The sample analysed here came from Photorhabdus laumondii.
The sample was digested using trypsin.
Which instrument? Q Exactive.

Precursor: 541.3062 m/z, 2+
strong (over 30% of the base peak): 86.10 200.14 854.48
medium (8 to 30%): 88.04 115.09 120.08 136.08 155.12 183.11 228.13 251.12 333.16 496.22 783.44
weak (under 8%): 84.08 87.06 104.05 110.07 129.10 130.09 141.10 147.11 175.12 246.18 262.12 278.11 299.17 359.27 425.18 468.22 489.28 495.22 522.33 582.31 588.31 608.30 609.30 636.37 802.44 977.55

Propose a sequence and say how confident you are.
NIAFNYIVK (99%)

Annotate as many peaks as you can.
a2	200.14
immonium L/I	86.10
y7	854.48
b2	228.13
int(AFNY)	496.22
y6	783.44
immonium F	120.08
immonium Y	136.08
int(AFN)	333.16
y1	147.11
y2	246.18
a1	87.06
int(FNY)	425.18
b3	299.17
y1-H2O	129.10
y5	636.37
y3	359.27
y4	522.33
int(FN)	262.12
immonium K-NH3	84.08
y1-NH3	130.09
int(NY)	278.11